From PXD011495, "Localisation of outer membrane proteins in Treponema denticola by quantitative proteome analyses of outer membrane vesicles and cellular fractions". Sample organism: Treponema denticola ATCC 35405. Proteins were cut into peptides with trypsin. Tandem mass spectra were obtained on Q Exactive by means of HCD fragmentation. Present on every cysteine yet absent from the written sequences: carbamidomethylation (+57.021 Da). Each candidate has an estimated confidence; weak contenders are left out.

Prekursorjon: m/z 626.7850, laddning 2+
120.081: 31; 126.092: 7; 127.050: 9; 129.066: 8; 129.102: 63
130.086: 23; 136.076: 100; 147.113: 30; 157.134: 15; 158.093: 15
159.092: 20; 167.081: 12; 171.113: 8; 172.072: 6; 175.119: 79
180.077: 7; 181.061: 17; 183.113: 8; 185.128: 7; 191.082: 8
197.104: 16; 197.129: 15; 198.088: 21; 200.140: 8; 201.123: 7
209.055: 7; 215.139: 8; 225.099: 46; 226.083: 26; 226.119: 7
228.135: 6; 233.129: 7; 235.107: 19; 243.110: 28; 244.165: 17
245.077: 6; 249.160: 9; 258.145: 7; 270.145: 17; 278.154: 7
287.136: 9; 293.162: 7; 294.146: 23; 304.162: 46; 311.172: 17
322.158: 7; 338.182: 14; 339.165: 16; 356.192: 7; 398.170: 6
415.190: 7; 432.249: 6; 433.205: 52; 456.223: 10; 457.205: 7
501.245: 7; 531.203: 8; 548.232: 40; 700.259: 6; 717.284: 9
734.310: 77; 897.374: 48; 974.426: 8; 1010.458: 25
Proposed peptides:
#1 QNLYWDEER | 99%
Modified residues: none; Calculated mass: 1251.5520 Da; Mass error: +2.7 ppm; Backbone bonds with an ion: 7 of 8; From protein: OmpA family protein (TDE_0664, Q73PY1); Order not fixed by the main ion series: Q1-N2
Ion assignments: imm. Y 136.076, y(1) 175.119, y(5) 734.310, y(3) 433.205, y(6) 897.374, y(2) 304.162, b(2)-H2O 225.099, y(4) 548.232, b(2) 243.110, b(2)-NH3 226.083, y(7) 1010.458, imm. W 159.092, b(3)-NH3 339.165, y(1)-NH3 158.093, b(3)-H2O 338.182, y(2)-NH3 287.136, y(5)-NH3 717.284, int. NL-CO 200.140, y(4)-NH3 531.203, b(3) 356.192, y(3)-H2O 415.190, b(4)-H2O 501.245, int. NL 228.135, int. DE 245.077